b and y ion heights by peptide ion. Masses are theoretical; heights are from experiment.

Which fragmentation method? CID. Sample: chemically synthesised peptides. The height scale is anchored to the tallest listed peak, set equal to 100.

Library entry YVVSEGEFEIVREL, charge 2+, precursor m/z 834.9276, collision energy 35
261.145 : 1 = y(2)
263.139 : 10 = b(2)
362.207 : 10 = b(3)
417.246 : 57 = y(3)
449.239 : 4 = b(4)
516.314 : 48 = y(4)
517.779 : 10 = y(8)++
578.282 : 8 = b(5)
610.812 : 2 = y(10)++
629.398 : 32 = y(5)
635.304 : 2 = b(6)
654.328 : 2 = y(11)++
703.862 : 29 = y(12)++
704.859 : 42 = b(12)++
753.396 : 1 = y(13)++
758.441 : 23 = y(6)
764.346 : 9 = b(7)
769.380 : 100 = b(13)++
905.509 : 28 = y(7)
911.415 : 9 = b(8)
1034.552 : 10 = y(8)
1040.457 : 17 = b(9)
1091.573 : 53 = y(9)
1153.541 : 27 = b(10)
1220.616 : 13 = y(10)
1252.610 : 35 = b(11)
1307.648 : 40 = y(11)
1406.716 : 20 = y(12)
1408.711 : 19 = b(12)
1537.753 : 1 = b(13)

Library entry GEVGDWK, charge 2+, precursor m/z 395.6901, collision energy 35
187.071 : 41 = b(2)
286.140 : 22 = b(3)
302.658 : 9 = y(5)++
333.192 : 15 = y(2)
343.161 : 2 = b(4)
367.179 : 3 = y(6)++
448.219 : 2 = y(3)
458.188 : 8 = b(5)
505.241 : 58 = y(4)
604.309 : 100 = y(5)
644.267 : 1 = b(6)

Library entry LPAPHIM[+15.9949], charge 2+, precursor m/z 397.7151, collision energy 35
166.053 : 2 = y(1)
211.144 : 8 = b(2)
279.137 : 3 = y(2)
282.181 : 31 = b(3)
292.647 : 5 = y(5)++
341.173 : 100 = y(6)++
379.234 : 8 = b(4)
416.196 : 2 = y(3)
513.249 : 7 = y(4)
516.293 : 4 = b(5)
584.286 : 20 = y(5)
629.377 : 3 = b(6)
681.339 : 22 = y(6)

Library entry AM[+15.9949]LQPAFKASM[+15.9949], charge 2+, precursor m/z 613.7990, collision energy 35
219.080 : 11 = b(2)
253.085 : 3 = y(2)
324.122 : 1 = y(3)
332.164 : 12 = b(3)
384.191 : 2 = y(7)++
448.221 : 2 = y(8)++
452.217 : 13 = y(4)
460.222 : 30 = b(4)
504.763 : 4 = y(9)++
531.276 : 2 = b(10)++
557.275 : 4 = b(5)
578.280 : 4 = y(10)++
599.286 : 4 = y(5)
628.312 : 2 = b(6)
670.323 : 1 = y(6)
767.376 : 100 = y(7)
775.381 : 11 = b(7)
895.434 : 6 = y(8)
903.476 : 2 = b(8)
974.513 : 5 = b(9)
1008.518 : 13 = y(9)
1061.545 : 6 = b(10)

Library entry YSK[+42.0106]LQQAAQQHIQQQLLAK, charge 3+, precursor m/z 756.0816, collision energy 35
251.103 : 1 = b(2)
331.234 : 2 = y(3)
421.208 : 17 = b(3)
444.318 : 1 = y(4)
534.292 : 11 = b(4)
539.822 : 5 = y(9)++
572.377 : 3 = y(5)
594.804 : 5 = b(10)++
603.851 : 4 = y(10)++
662.351 : 6 = b(5)
663.333 : 5 = b(11)++
667.881 : 9 = y(11)++
700.435 : 3 = y(6)
703.399 : 21 = y(12)++
719.875 : 2 = b(12)++
738.918 : 48 = y(13)++
783.905 : 2 = b(13)++
790.409 : 4 = b(6)
802.947 : 15 = y(14)++
828.494 : 7 = y(7)
861.446 : 4 = b(7)
866.976 : 64 = y(15)++
911.963 : 2 = b(15)++
923.518 : 100 = y(16)++
932.484 : 3 = b(8)
941.578 : 4 = y(8)
968.505 : 3 = b(16)++
1008.571 : 28 = y(17)++
1025.047 : 4 = b(17)++
1052.087 : 10 = y(18)++
1060.542 : 4 = b(9)
1078.637 : 3 = y(9)
1188.601 : 1 = b(10)
1206.695 : 2 = y(10)

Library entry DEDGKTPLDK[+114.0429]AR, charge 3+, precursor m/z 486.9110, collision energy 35
245.077 : 19 = b(2)
246.156 : 4 = y(2)
302.164 : 2 = y(4)++
360.104 : 4 = b(3)
372.164 : 2 = b(7)++
407.233 : 6 = y(6)++
428.706 : 2 = b(8)++
457.756 : 4 = y(7)++
521.804 : 2 = y(8)++
550.315 : 18 = y(9)++
603.321 : 11 = y(4)
607.828 : 100 = y(10)++
646.268 : 2 = b(6)
813.458 : 2 = y(6)

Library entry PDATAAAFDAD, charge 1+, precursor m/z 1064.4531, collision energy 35
385.172 : 5 = b(4)
456.209 : 6 = b(5)
467.177 : 1 = y(4)
527.246 : 17 = b(6)
538.214 : 1 = y(5)
598.283 : 26 = b(7)
609.251 : 9 = y(6)
680.289 : 8 = y(7)
745.352 : 33 = b(8)
781.336 : 7 = y(8)
852.373 : 4 = y(9)
860.378 : 100 = b(9)
931.416 : 65 = b(10)
967.400 : 3 = y(10)

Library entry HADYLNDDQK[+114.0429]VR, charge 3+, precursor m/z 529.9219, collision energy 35
175.119 : 29 = y(1)
209.103 : 10 = b(2)
244.100 : 4 = b(4)++
258.666 : 2 = y(3)++
274.187 : 68 = y(2)
300.642 : 8 = b(5)++
322.696 : 17 = y(4)++
324.130 : 9 = b(3)
357.664 : 6 = b(6)++
380.209 : 29 = y(5)++
415.177 : 13 = b(7)++
437.723 : 33 = y(6)++
472.691 : 30 = b(8)++
487.194 : 79 = b(4)
494.744 : 31 = y(7)++
516.325 : 74 = y(3)
551.286 : 4 = y(8)++
600.278 : 100 = b(5)
632.818 : 8 = y(9)++
644.384 : 45 = y(4)
657.789 : 16 = b(10)++
690.331 : 23 = y(10)++
707.323 : 16 = b(11)++
714.321 : 43 = b(6)
725.850 : 22 = y(11)++
759.411 : 24 = y(5)
829.348 : 29 = b(7)
874.438 : 23 = y(6)
944.374 : 19 = b(8)
988.481 : 8 = y(7)
1072.433 : 11 = b(9)

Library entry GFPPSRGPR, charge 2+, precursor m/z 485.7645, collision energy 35
175.119 : 5 = y(1)
205.097 : 2 = b(2)
272.172 : 2 = y(2)
286.667 : 2 = y(5)++
302.150 : 1 = b(3)
329.193 : 6 = y(3)
335.193 : 4 = y(6)++
383.720 : 100 = y(7)++
399.203 : 23 = b(4)
457.254 : 12 = y(8)++
572.326 : 2 = y(5)
642.336 : 3 = b(6)
669.379 : 9 = y(6)
699.357 : 2 = b(7)
766.432 : 6 = y(7)
796.410 : 4 = b(8)

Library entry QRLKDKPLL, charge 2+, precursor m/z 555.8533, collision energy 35
245.186 : 2 = y(2)
285.167 : 3 = b(2)
321.190 : 2 = b(5)++
342.239 : 18 = y(3)
357.231 : 2 = y(6)++
385.238 : 6 = b(6)++
433.764 : 7 = b(7)++
470.334 : 34 = y(4)
490.306 : 100 = b(8)++
491.824 : 3 = y(8)++
526.346 : 14 = b(4)
585.361 : 4 = y(5)
641.373 : 37 = b(5)
769.468 : 37 = b(6)
826.540 : 4 = y(7)

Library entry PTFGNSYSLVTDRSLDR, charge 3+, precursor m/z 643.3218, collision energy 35
199.108 : 2 = b(2)
323.685 : 2 = y(5)++
581.315 : 3 = y(10)++
662.846 : 6 = y(11)++
706.362 : 5 = y(12)++
763.384 : 8 = y(13)++
791.895 : 31 = y(14)++
865.429 : 100 = y(15)++
877.423 : 7 = b(16)++
915.953 : 36 = y(16)++

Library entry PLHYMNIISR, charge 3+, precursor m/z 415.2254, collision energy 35
175.119 : 2 = y(1)
188.121 : 5 = y(3)++
244.663 : 6 = y(4)++
256.137 : 3 = b(4)++
262.151 : 41 = y(2)
301.685 : 3 = y(5)++
321.657 : 13 = b(5)++
348.203 : 6 = b(3)
367.205 : 4 = y(6)++
375.235 : 100 = y(3)
378.679 : 32 = b(6)++
435.221 : 23 = b(7)++
448.737 : 5 = y(7)++
488.319 : 19 = y(4)
491.763 : 3 = b(8)++
511.266 : 8 = b(4)
517.266 : 4 = y(8)++
535.279 : 3 = b(9)++
573.808 : 5 = y(9)++
602.362 : 26 = y(5)
642.307 : 6 = b(5)
733.403 : 1 = y(6)
756.350 : 25 = b(6)
869.434 : 9 = b(7)

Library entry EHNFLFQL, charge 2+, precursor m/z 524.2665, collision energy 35
260.160 : 20 = y(2)
267.109 : 2 = b(2)
381.152 : 3 = b(3)
394.690 : 15 = b(6)++
407.229 : 30 = y(3)
458.719 : 100 = b(7)++
459.745 : 28 = y(7)++
641.304 : 40 = b(5)
667.381 : 2 = y(5)
781.424 : 2 = y(6)
788.373 : 43 = b(6)
916.431 : 22 = b(7)